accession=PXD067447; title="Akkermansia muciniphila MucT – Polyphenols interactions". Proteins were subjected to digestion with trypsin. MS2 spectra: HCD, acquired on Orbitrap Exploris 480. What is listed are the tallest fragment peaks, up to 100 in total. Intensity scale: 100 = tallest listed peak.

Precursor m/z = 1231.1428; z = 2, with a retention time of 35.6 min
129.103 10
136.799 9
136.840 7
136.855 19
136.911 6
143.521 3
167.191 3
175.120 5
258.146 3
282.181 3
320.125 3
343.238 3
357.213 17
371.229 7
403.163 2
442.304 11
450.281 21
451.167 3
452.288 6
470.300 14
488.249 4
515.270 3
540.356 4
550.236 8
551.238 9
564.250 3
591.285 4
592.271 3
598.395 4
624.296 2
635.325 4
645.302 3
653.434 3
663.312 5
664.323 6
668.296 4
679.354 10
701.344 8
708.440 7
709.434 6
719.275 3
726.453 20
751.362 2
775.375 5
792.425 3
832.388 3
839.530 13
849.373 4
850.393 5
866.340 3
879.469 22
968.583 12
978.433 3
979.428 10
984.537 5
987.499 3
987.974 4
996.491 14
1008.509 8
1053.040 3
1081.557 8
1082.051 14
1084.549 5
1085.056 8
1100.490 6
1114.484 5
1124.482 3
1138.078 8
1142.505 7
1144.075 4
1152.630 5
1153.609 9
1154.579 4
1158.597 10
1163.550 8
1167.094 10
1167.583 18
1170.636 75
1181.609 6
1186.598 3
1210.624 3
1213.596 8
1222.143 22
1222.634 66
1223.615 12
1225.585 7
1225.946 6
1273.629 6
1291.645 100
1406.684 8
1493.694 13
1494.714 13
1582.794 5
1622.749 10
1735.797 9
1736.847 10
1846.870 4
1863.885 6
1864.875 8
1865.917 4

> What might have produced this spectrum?
1. VSLGIKQLESDPWESINDRFK: 0.99

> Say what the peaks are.
129.103 y1-H2O, 258.146 int. SLG, 282.181 b3-H2O, 357.213 b4, 371.229 int. SLGI, 403.163 int. WES, 442.304 a5, 450.281 y3, 452.288 b5-H2O, 470.300 b5, 598.395 b6, 679.354 y5, 708.440 b7-H2O, 709.434 b7-NH3, 726.453 b7, 792.425 y6, 839.530 b8, 879.469 y7, 968.583 b9, 987.499 y16-H2O^2, 987.974 y16-NH3^2, 996.491 y16^2, 1008.509 y8, 1053.040 y17^2, 1081.557 y18^2, 1082.051 y18^2 M+1, 1084.549 b19^2, 1085.056 b19^2 M+1, 1138.078 y19^2, 1152.630 b11-H2O, 1153.609 b11-NH3, 1170.636 b11, 1181.609 y20^2, 1222.143 precursor-H2O^2, 1222.634 precursor-NH3^2, 1273.629 y10-H2O, 1291.645 y10, 1406.684 y11, 1493.694 y12, 1582.794 b14, 1622.749 y13, 1735.797 y14, 1846.870 y15-NH3, 1863.885 y15, 1864.875 y15 M+1

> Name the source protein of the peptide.
30S ribosomal protein S1 (Amuc_0247, B2UME1), residues 423 to 443.

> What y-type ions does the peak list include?
y3, y5, y6, y7, y8, y10, y11, y12, y13, y14, y15, y16, y17, y18, y19 and y20.

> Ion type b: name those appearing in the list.
b4, b5, b6, b7, b8, b9, b11, b14 and b19.